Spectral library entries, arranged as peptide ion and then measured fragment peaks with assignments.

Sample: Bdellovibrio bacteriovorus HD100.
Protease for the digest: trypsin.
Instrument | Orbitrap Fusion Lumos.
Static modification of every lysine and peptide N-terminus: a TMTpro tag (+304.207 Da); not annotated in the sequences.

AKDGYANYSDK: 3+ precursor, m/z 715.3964
add_peak(226.812, 3215)
add_peak(226.827, 10000)
add_peak(230.170, 2231)
add_peak(231.960, 1219)
add_peak(305.214, 1423) [whole tag]
add_peak(312.957, 1071)
add_peak(451.321, 4435) [y1]
add_peak(461.792, 1636)
add_peak(462.293, 3065) [b3(2+)]
add_peak(477.011, 1068)
add_peak(558.340, 1690)
add_peak(559.312, 1244)
add_peak(572.334, 1567) [b5(2+)]
add_peak(599.800, 1027)
add_peak(653.377, 1432) [y3]
add_peak(664.875, 2590) [b7(2+)]
add_peak(696.898, 1095)
add_peak(745.332, 2442)
add_peak(847.433, 1624) [b10(2+)]
add_peak(923.581, 1444) [b3]
add_peak(958.015, 1918)
add_peak(992.034, 3992)
add_peak(994.032, 7787)
add_peak(1156.172, 1227)
add_peak(1242.773, 1132)
add_peak(1639.703, 1185)
add_peak(1709.417, 1343)
add_peak(1829.920, 3364)
add_peak(1833.942, 2057)
Posterior probability: 98%

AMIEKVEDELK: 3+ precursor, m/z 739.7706
add_peak(217.081, 532)
add_peak(226.825, 635)
add_peak(229.118, 368)
add_peak(230.169, 842)
add_peak(231.060, 276)
add_peak(232.176, 342)
add_peak(233.187, 245)
add_peak(266.675, 234)
add_peak(270.108, 681)
add_peak(288.118, 711)
add_peak(305.214, 996) [whole tag]
add_peak(309.218, 264)
add_peak(323.216, 1871)
add_peak(344.144, 900) [int VED]
add_peak(371.155, 535)
add_peak(376.251, 506) [b1]
add_peak(380.730, 269)
add_peak(388.287, 652)
add_peak(394.141, 281)
add_peak(433.273, 3152)
add_peak(438.242, 1199)
add_peak(442.315, 586)
add_peak(443.214, 250)
add_peak(451.319, 2354) [y1]
add_peak(499.335, 1632)
add_peak(503.762, 421)
add_peak(504.344, 442)
add_peak(507.290, 373) [b2]
add_peak(532.341, 6406)
add_peak(539.282, 474)
add_peak(548.870, 1525)
add_peak(591.363, 473) [b5(2+)]
add_peak(606.382, 2054)
add_peak(620.374, 377) [b3]
add_peak(638.313, 388)
add_peak(645.425, 1842)
add_peak(679.917, 2759)
add_peak(693.445, 660) [y3]
add_peak(745.436, 1340)
add_peak(760.451, 1448)
add_peak(762.931, 882) [b8(2+)]
add_peak(795.960, 1129)
add_peak(808.472, 465) [y4]
add_peak(827.453, 572) [b9(2+)]
add_peak(831.479, 520)
add_peak(842.544, 440)
add_peak(875.477, 10000) [b10-NH3(2+)]
add_peak(883.995, 400) [b10(2+)]
add_peak(889.494, 441)
add_peak(921.530, 237) [y10(2+)]
add_peak(937.499, 392)
add_peak(939.514, 330)
add_peak(941.611, 377)
add_peak(957.048, 425)
add_peak(966.526, 252)
add_peak(994.568, 397)
add_peak(997.666, 297)
add_peak(1006.517, 2013)
add_peak(1028.584, 1582)
add_peak(1029.082, 3181)
add_peak(1030.586, 1593)
add_peak(1031.591, 2444)
add_peak(1077.554, 1044)
add_peak(1120.648, 175)
add_peak(1160.590, 114)
add_peak(1178.609, 139)
add_peak(1186.681, 123)
add_peak(1197.697, 270)
add_peak(1199.689, 389)
add_peak(1202.707, 131)
add_peak(1203.704, 621)
add_peak(1211.771, 109)
add_peak(1212.765, 116)
add_peak(1293.626, 285)
add_peak(1328.732, 164)
add_peak(1330.731, 226)
add_peak(1334.749, 289)
add_peak(1358.816, 141)
add_peak(1363.722, 155)
add_peak(1364.720, 337)
add_peak(1369.734, 219)
add_peak(1429.777, 206)
add_peak(1431.765, 138)
add_peak(1432.775, 162)
add_peak(1435.785, 295)
add_peak(1447.713, 145)
add_peak(1493.772, 133)
add_peak(1506.833, 187) [b8-H2O]
add_peak(1507.827, 196) [b8-NH3]
add_peak(1524.847, 129) [b8]
add_peak(1606.844, 163)
add_peak(1621.858, 165)
add_peak(1776.931, 111)
add_peak(1833.013, 115)
add_peak(1890.024, 110)
add_peak(1895.030, 502)
add_peak(1897.023, 761)
add_peak(1903.041, 565)
add_peak(1907.057, 729)
add_peak(1909.044, 462)
Posterior probability: 99%

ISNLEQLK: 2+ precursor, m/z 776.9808
add_peak(215.113, 363)
add_peak(226.810, 235)
add_peak(226.826, 1166)
add_peak(230.169, 967)
add_peak(232.140, 8213)
add_peak(232.176, 385)
add_peak(233.179, 471)
add_peak(266.149, 748)
add_peak(305.214, 1454) [whole tag]
add_peak(347.167, 501)
add_peak(351.238, 479)
add_peak(362.236, 336)
add_peak(363.200, 855)
add_peak(379.234, 712)
add_peak(388.287, 417)
add_peak(390.302, 1345) [a1]
add_peak(397.207, 541)
add_peak(418.298, 2759) [b1]
add_peak(451.319, 2728) [y1]
add_peak(460.251, 351)
add_peak(465.262, 184)
add_peak(474.267, 363)
add_peak(494.260, 1660)
add_peak(500.778, 531)
add_peak(501.280, 551)
add_peak(505.330, 771) [b2]
add_peak(509.785, 285)
add_peak(518.301, 292)
add_peak(531.289, 300)
add_peak(564.403, 1506) [y2]
add_peak(568.308, 586)
add_peak(569.292, 498)
add_peak(575.346, 367)
add_peak(619.371, 1498) [b3]
add_peak(628.340, 1400)
add_peak(638.870, 1190)
add_peak(639.371, 1290)
add_peak(665.360, 846)
add_peak(674.388, 1602)
add_peak(674.890, 2017)
add_peak(692.461, 1480) [y3]
add_peak(709.907, 2532)
add_peak(710.408, 3875)
add_peak(725.392, 5920)
add_peak(745.425, 3534)
add_peak(745.926, 5601)
add_peak(801.964, 635)
add_peak(802.468, 1441)
add_peak(803.490, 257) [y4-H2O]
add_peak(821.505, 1214) [y4]
add_peak(833.500, 241) [a5]
add_peak(838.476, 691)
add_peak(861.499, 2067) [b5]
add_peak(909.513, 639)
add_peak(910.517, 827)
add_peak(934.588, 528) [y5]
add_peak(947.528, 260)
add_peak(948.531, 309)
add_peak(975.530, 264)
add_peak(980.550, 954)
add_peak(989.556, 2061) [b6]
add_peak(1078.592, 1555)
add_peak(1084.094, 3158)
add_peak(1085.093, 4403)
add_peak(1087.102, 10000)
add_peak(1101.100, 514)
add_peak(1101.598, 920)
add_peak(1102.640, 1606) [b7]
add_peak(1120.671, 422)
add_peak(1135.663, 1951) [y7]
add_peak(1179.648, 429)
add_peak(1180.646, 658)
add_peak(1231.720, 171)
add_peak(1232.685, 201)
add_peak(1248.745, 653)
add_peak(1260.700, 158)
add_peak(1264.700, 218)
add_peak(1292.729, 280)
add_peak(1293.736, 322)
add_peak(1320.781, 552)
add_peak(1323.784, 566)
add_peak(1374.795, 653)
add_peak(1391.818, 2964)
add_peak(1392.818, 4688)
add_peak(1395.827, 4114)
add_peak(1397.837, 2462)
add_peak(1416.800, 421)
add_peak(1419.820, 564)
add_peak(1420.817, 906)
add_peak(1443.796, 382)
add_peak(1448.812, 935)
add_peak(1462.853, 609)
add_peak(1489.838, 410)
add_peak(1490.848, 700)
add_peak(1561.866, 610)
add_peak(1562.871, 1526)
add_peak(1574.926, 620)
add_peak(1575.934, 1633)
add_peak(1602.934, 285)
add_peak(1603.927, 549)
Posterior probability: 99%

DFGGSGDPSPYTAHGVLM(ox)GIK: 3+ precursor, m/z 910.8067
add_peak(226.789, 482)
add_peak(226.801, 896)
add_peak(226.814, 6797)
add_peak(226.831, 5107)
add_peak(230.170, 724)
add_peak(305.214, 623) [whole tag]
add_peak(316.111, 458)
add_peak(344.161, 772)
add_peak(388.286, 561)
add_peak(407.243, 581) [int HGVL]
add_peak(415.198, 458)
add_peak(420.241, 1927) [b1]
add_peak(451.319, 3721) [y1]
add_peak(477.000, 690)
add_peak(548.555, 453)
add_peak(555.852, 1118) [y8-CH4SO(2+)]
add_peak(564.402, 775) [y2]
add_peak(587.851, 1963) [y8(2+)]
add_peak(611.288, 515)
add_peak(621.424, 2180) [y3]
add_peak(692.819, 972)
add_peak(704.463, 1816) [y4-CH4SO]
add_peak(745.323, 709)
add_peak(768.462, 982) [y4]
add_peak(771.948, 721)
add_peak(783.306, 572)
add_peak(797.422, 704)
add_peak(811.415, 2034)
add_peak(817.544, 2527) [y5-CH4SO]
add_peak(833.397, 1100)
add_peak(863.996, 2307) [y14-CH4SO(2+)]
add_peak(875.904, 2825) [b15(2+)]
add_peak(881.544, 1377) [y5]
add_peak(882.486, 2267)
add_peak(889.474, 3489) [prec-CH4SO(3+)]
add_peak(895.994, 1946) [y14(2+)]
add_peak(904.801, 1115) [prec-H2O(3+)]
add_peak(925.440, 2073) [b16(2+)]
add_peak(940.431, 10000) [b7]
add_peak(973.634, 2191) [y7-CH4SO]
add_peak(981.982, 981) [b17(2+)]
add_peak(1037.635, 1708) [y7]
add_peak(1110.694, 1107) [y8-CH4SO]
add_peak(1124.515, 4004) [b9]
add_peak(1156.160, 642)
add_peak(1174.690, 850) [y8]
add_peak(1245.745, 550)
add_peak(1253.131, 760)
add_peak(1253.635, 1963)
add_peak(1255.135, 1084)
add_peak(1285.647, 909)
add_peak(1287.634, 627)
add_peak(1556.719, 1252) [b13]
add_peak(1726.974, 929) [y14-CH4SO]
add_peak(2574.082, 628)
add_peak(2769.363, 543)
Posterior probability: 99%